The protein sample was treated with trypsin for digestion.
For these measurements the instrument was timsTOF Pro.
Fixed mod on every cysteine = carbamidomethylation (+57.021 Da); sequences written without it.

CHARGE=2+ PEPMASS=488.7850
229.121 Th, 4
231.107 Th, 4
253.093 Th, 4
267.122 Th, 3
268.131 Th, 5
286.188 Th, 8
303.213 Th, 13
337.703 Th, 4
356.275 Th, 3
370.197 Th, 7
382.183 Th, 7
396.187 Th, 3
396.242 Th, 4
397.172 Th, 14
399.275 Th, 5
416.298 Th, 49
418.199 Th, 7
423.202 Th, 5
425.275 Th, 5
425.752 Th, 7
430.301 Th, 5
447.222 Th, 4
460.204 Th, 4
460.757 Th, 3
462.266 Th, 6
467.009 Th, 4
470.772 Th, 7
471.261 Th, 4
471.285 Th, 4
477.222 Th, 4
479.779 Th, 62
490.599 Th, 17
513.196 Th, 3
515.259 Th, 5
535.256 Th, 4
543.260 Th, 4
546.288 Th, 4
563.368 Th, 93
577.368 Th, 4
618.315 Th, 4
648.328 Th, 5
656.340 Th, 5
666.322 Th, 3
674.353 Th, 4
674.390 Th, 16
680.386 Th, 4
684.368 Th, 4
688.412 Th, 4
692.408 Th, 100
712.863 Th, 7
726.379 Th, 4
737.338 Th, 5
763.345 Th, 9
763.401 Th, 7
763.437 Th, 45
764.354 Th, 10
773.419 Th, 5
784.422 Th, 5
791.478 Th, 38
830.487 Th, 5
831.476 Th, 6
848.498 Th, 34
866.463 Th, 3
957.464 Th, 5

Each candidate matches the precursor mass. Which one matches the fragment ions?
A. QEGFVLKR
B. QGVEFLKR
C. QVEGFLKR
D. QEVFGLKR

Answer: B

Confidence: high
Ions assigned:
y2	303.213
y3	416.298
y4	563.368
y5	692.408
y6	791.478
y6^2	396.242
y7	848.498
b6	674.353
y2-NH3	286.188
y3-NH3	399.275
y5-H2O^2	337.703
y7-H2O	830.487
y7-NH3	831.476
b3-NH3	268.131
b4-H2O	396.187
b4-NH3	397.172
b5-H2O	543.260
b6-H2O	656.340
precursor-H2O^2	479.779